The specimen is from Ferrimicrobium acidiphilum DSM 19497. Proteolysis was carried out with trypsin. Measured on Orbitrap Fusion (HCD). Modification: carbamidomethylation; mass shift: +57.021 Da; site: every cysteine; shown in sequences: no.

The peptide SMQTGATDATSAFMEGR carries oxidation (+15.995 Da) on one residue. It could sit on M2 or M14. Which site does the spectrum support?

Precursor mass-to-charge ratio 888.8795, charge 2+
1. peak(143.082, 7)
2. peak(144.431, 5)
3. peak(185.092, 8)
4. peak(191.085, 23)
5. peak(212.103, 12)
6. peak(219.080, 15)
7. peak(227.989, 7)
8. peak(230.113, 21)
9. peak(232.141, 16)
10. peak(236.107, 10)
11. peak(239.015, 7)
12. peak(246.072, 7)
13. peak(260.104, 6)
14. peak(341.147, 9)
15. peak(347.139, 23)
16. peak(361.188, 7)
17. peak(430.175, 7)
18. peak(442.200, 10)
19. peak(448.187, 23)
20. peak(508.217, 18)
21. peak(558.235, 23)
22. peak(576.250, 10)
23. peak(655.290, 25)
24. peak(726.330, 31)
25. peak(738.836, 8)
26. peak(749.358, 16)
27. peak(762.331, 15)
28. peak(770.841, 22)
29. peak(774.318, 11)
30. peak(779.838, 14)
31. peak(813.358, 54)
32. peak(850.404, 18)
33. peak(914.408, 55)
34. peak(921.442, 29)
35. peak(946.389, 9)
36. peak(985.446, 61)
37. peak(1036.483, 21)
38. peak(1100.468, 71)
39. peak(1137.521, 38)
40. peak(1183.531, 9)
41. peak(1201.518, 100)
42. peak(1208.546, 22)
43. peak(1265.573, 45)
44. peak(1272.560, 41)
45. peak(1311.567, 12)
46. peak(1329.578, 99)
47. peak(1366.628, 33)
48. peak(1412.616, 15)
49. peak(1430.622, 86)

M14 fits y11 at 1201.518, y13 at 1329.578 and y14 at 1430.622; the alternative, M2, fails to. SMQTGATDATSAFM[Oxidation]EGR, with M14 as the site.

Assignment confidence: 99%
Labelled peaks: a2 at 191.085; QT-H2O internal at 212.103; b2 at 219.080; QT internal at 230.113; y2 at 232.141; b3 at 347.139; y3 at 361.188; b4-H2O at 430.175; b4 at 448.187; y4 at 508.217; b6-H2O at 558.235; b6 at 576.250; y5 at 655.290; y6 at 726.330; y7-CH4SO at 749.358; y15-H2O^2 at 770.841; b8-H2O at 774.318; y15^2 at 779.838; y7 at 813.358; y8-CH4SO at 850.404; y8 at 914.408; y9-CH4SO at 921.442; b10-H2O at 946.389; y9 at 985.446; y10 at 1100.468; y11-CH4SO at 1137.521; y11 at 1201.518; y13-CH4SO at 1265.573; y12 at 1272.560; y13-H2O at 1311.567; y13 at 1329.578; y14-CH4SO at 1366.628; y14-H2O at 1412.616; y14 at 1430.622